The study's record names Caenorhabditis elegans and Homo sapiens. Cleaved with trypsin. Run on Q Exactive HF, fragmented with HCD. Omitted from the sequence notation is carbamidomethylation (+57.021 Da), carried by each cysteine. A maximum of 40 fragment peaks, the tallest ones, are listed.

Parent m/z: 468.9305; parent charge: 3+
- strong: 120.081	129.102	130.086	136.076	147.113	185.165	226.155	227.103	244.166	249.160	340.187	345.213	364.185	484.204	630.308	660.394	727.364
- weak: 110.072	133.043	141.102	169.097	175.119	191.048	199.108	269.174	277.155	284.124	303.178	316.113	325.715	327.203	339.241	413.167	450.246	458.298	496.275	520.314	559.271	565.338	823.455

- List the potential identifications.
  PKPELLPADEAPK
Estimated probability: 99%
Other contenders: none in contention

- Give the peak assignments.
  129.102 y1-H2O, 130.086 y1-NH3, 147.113 y1, 226.155 b2, 244.166 y2, 284.124 int. PAD, 316.113 int. ADE, 340.187 int. PEL, 364.185 y7^2, 413.167 int. PADE, 484.204 int. PADEA, 559.271 y5, 565.338 b5, 630.308 y6, 727.364 y7

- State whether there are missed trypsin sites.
  No.

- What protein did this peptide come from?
  Inactive angiotensin-converting enzyme-related protein (acn-1, Q18581, Caenorhabditis elegans), residues 24 to 36.

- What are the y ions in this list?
  y1, y2, y5, y6 and y7.